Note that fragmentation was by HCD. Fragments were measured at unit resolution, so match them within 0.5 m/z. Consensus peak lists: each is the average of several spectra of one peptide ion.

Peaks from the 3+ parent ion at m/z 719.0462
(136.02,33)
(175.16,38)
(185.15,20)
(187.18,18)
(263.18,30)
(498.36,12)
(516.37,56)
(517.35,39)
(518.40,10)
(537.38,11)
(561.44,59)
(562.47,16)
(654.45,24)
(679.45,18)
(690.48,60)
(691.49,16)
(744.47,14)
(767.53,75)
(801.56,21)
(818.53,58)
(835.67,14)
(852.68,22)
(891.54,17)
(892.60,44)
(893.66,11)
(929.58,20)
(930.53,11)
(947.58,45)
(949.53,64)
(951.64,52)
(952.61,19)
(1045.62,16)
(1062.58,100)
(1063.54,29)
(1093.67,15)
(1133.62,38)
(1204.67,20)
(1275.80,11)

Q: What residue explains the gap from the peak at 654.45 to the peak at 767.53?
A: The residue matching the gap of 113.08 is leucine or isoleucine (L/I), residue mass 113.08.

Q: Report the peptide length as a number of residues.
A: The peptide is 20 residues long.

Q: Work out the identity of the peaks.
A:
175.16,y1
561.44,y5
690.48,y6
818.53,y7
947.58,y8
1062.58,y9
1133.62,y10
1204.67,y11
1275.80,y12
654.45,b6
767.53,b7
951.64,b9
1093.67,b11
801.56,y7-17
929.58,y8-18
1045.62,y9-17
852.68,a8
562.47,y5 13C
691.49,y6 13C
952.61,b9 13C
1063.54,y9 13C

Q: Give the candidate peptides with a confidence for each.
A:
1. KPVEEALLAAADEQESLSVR (99%)

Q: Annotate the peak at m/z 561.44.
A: The ion y5 accounts for m/z 561.44: the last 5 residues (SLSVR), charge 1+.

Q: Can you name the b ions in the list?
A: b6, b7, b9 and b11.

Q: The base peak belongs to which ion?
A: The signal at m/z 1062.58 is annotated y9: the last 9 residues (DEQESLSVR), charge 1+.

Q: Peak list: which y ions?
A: y1, y5, y6, y7, y8, y9, y10, y11 and y12.